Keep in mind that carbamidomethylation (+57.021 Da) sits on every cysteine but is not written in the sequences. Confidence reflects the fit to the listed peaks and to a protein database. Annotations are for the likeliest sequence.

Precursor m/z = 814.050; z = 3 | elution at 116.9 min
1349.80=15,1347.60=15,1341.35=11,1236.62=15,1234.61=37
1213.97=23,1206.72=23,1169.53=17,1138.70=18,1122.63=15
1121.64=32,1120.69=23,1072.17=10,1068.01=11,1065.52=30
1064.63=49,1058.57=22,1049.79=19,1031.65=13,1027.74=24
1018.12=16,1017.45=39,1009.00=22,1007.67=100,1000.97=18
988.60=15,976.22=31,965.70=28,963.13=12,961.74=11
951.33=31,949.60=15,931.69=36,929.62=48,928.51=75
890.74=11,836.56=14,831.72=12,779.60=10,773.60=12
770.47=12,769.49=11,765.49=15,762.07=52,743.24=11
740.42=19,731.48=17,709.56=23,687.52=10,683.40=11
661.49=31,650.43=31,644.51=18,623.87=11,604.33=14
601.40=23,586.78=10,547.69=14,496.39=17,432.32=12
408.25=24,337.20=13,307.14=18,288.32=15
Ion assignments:
307.14: y2
408.25: y3
650.43: y5
779.60: y6
831.72: b14++
836.56: y7
1007.67: y16++
1017.45: b17++
1058.57: b18-H2O++
1121.64: b9
1122.63: b9 13C
1138.70: b19-H2O++
1206.72: y10
1234.61: b10
Proposed peptide: (+27.99)-VSVLCQENYLIQEGEEITCK
Confidence: medium, 70%
Other candidates: VS(+27.99)VLCQENYLIQEGEEITCK - very low, 5%
Same sequence; the site is what is uncertain.
Precursor neutral mass: 2439.128 Da

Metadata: The sample analysed here came from Homo sapiens. Plasma immunodepleted of 14 abundant proteins (MARS-14), acetone precipitated, S-Trap trypsin digestion; nanoLC (125 min gradient, C18) on Orbitrap Elite, label-free quantification with MaxQuant. Enzymatic digestion was performed using trypsin. The measurements used LTQ Orbitrap Elite as the mass spectrometer and CID for fragmentation. The fragment scans are low resolution (about ±0.5 m/z).